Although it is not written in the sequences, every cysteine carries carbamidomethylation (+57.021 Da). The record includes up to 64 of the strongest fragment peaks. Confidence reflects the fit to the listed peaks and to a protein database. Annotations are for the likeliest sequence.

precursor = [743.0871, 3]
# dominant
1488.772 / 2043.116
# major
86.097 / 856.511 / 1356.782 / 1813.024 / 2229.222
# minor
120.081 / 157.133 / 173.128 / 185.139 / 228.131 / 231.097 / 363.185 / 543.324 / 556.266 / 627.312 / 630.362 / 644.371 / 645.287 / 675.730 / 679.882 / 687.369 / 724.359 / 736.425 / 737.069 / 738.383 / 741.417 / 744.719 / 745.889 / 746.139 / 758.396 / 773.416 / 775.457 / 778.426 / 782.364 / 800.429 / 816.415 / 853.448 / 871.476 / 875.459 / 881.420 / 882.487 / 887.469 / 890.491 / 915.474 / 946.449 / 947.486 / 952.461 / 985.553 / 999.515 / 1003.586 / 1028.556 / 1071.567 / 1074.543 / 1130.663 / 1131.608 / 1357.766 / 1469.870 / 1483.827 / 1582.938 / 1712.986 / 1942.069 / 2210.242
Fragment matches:
- y18+, 2043.116
- y15++, 856.511
- y12+, 1356.782
- L/I immonium, 86.097
- y16+, 1813.024
- y17+, 1942.069
- b8+, 871.476
- y7+, 775.457
- a2+, 157.133
- p-H2O+++, 737.069
- y11++, 630.362
- b7+, 758.396
- y13+, 1469.870
- y14+, 1582.938
- y3+, 363.185
Best hit: ALTETELLPNEKITVVLSEK
P(correct): 99%
Elemental formula: C99H171N23O34
Error: +1.6 ppm
Bonds covered: 10 of 19
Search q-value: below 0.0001
Source protein: DNA topoisomerase 4 subunit A (parC, C3KDM2)
Protein's organism: Pseudomonas fluorescens
Observed mass: 2226.239 Da
Residues whose order the peaks leave open: A1-L2, N10-I13, T14-L17, S18-K20

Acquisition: Source organism: Pseudomonas fluorescens. Pseudomonas fluorescens isolates from an apple packhouse that inhibit Listeria on solid media were profiled by whole-cell lysate proteomics to compare secretion system proteins, especially the type VI secretion system, among strains. Four strains were analysed. Cultures grown 24 h in BHI broth, pelleted; whole-cell lysates urea-denatured, cysteines alkylated with iodoacetamide, trypsin digested; nanoLC-MS/MS on TripleTOF 6600 with information-dependent acquisition, ProteinPilot search against UniProt P. fluorescens. Recorded for this sample: material: cells; medium: BHI broth; time: 24 h growth; extract: whole-cell lysate, tryptic digest. Enzymatic digestion was performed using trypsin. Source instrument: TripleTOF 6600.